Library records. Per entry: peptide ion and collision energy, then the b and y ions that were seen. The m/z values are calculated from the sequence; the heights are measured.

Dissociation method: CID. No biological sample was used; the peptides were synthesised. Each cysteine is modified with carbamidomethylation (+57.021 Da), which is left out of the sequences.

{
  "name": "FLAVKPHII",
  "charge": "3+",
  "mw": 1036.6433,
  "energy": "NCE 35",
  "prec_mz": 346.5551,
  "m_z": [132.10, 191.63, 240.15, 245.19, 261.16, 280.18, 304.20, 328.71, 332.20, 353.73, 382.24, 389.25, 397.24, 431.27, 445.79, 453.78, 479.30, 559.36, 607.39, 656.41, 706.46, 777.50, 793.47],
  "y": [3, 1, 2, 4, 22, 1, 3, 4, 9, 1, 1, 100, 5, 2, 36, 6, 10, 1, 4, 1, 1, 1, 1],
  "label": ["y1", "y3^2", "y4^2", "y2", "b2", "b5^2", "y5^2", "b6^2", "b3", "y6^2", "y3", "y7^2", "b7^2", "b4", "y8^2", "b8^2", "y4", "b5", "y5", "b6", "y6", "y7", "b7"]
}

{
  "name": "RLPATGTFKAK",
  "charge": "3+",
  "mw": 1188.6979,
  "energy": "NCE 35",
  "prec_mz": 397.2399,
  "m_z": [147.11, 184.13, 218.15, 219.64, 247.16, 270.17, 270.19, 297.68, 298.68, 326.19, 346.24, 349.20, 376.72, 422.74, 438.28, 460.76, 486.78, 493.31, 517.31, 522.30, 539.33, 594.36, 596.35, 651.38, 697.40, 752.43, 823.47, 844.47, 920.52, 972.56],
  "y": [6, 13, 6, 1, 38, 44, 44, 22, 8, 53, 16, 12, 69, 1, 100, 2, 3, 51, 2, 47, 37, 26, 25, 50, 6, 7, 1, 3, 1, 1],
  "label": ["y1", "b3^2", "y2", "b4^2", "y4^2", "b5^2", "b2", "y5^2", "b6^2", "y6^2", "y3", "b7^2", "y7^2", "b8^2", "b4", "y9^2", "b9^2", "y4", "y10^2", "b10^2", "b5", "y5", "b6", "y6", "b7", "y7", "y8", "b8", "y9", "b9"]
}

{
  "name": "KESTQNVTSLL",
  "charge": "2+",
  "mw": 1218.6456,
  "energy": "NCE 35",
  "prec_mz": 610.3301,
  "m_z": [245.19, 332.22, 345.18, 394.20, 433.27, 444.72, 446.22, 488.24, 532.33, 544.78, 574.28, 646.38, 688.33, 774.44, 787.39, 875.48, 888.44, 962.52, 975.47, 1088.56, 1091.56],
  "y": [20, 8, 3, 1, 47, 4, 6, 7, 9, 100, 15, 9, 7, 8, 73, 4, 33, 4, 35, 15, 7],
  "label": ["y2", "y3", "b3", "b7^2", "y4", "b8^2", "b4", "b9^2", "y5", "b10^2", "b5", "y6", "b6", "y7", "b7", "y8", "b8", "y9", "b9", "b10", "y10"]
}

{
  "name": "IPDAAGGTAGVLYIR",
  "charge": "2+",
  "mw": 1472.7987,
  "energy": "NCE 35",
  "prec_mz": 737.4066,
  "m_z": [211.14, 288.20, 326.17, 396.24, 397.21, 451.27, 468.25, 475.28, 525.27, 539.31, 564.35, 574.82, 582.29, 632.34, 663.42, 680.86, 683.34, 720.44, 754.37, 791.48, 811.39, 892.53, 910.46, 949.55, 1006.57, 1023.55, 1077.61, 1148.64, 1186.61, 1263.67, 1299.69, 1360.72],
  "y": [1, 3, 5, 1, 6, 14, 12, 1, 4, 1, 19, 1, 3, 1, 6, 100, 4, 31, 4, 22, 2, 17, 10, 22, 78, 5, 32, 12, 3, 15, 4, 1],
  "label": ["b2", "y2", "b3", "y7^2", "b4", "y3", "b5", "y9^2", "b6", "y11^2", "y4", "y12^2", "b7", "y13^2", "y5", "y14^2", "b8", "y6", "b9", "y7", "b10", "y8", "b11", "y9", "y10", "b12", "y11", "y12", "b13", "y13", "b14", "y14"]
}